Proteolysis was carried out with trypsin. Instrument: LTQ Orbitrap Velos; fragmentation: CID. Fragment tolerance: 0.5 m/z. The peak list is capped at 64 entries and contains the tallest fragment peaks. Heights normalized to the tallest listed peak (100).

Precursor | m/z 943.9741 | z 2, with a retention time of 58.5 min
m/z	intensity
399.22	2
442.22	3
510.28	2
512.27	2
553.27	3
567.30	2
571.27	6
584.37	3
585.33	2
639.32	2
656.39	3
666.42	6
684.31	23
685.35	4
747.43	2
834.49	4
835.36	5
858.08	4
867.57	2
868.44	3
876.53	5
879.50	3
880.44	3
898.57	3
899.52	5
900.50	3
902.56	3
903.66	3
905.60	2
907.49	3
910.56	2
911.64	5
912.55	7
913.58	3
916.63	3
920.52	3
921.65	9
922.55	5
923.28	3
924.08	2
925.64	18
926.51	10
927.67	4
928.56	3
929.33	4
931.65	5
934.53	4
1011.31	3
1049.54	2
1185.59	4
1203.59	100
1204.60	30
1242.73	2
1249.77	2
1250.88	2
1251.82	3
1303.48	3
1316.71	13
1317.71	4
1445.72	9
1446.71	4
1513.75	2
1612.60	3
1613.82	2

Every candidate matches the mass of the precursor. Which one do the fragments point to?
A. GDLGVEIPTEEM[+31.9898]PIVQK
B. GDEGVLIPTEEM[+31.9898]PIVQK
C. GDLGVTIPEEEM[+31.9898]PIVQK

A: GDLGVEIPTEEM[+31.9898]PIVQK. Matched fragment ions of the b and y series: 14 for A, 12 for B and 12 for C.

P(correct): 90%
Interpreted peaks: 442.22 -> b5, 553.27 -> b6-H2O, 567.30 -> y5-NH3, 571.27 -> b6, 584.37 -> y5, 656.39 -> a7, 666.42 -> b7-H2O, 684.31 -> b7, 685.35 -> b7 isotope, 747.43 -> y6, 858.08 -> y15++, 876.53 -> y7, 1185.59 -> y10-H2O, 1203.59 -> y10, 1204.60 -> y10 isotope, 1303.48 -> b12, 1316.71 -> y11, 1317.71 -> y11 isotope, 1445.72 -> y12, 1446.71 -> y12 isotope, 1513.75 -> b14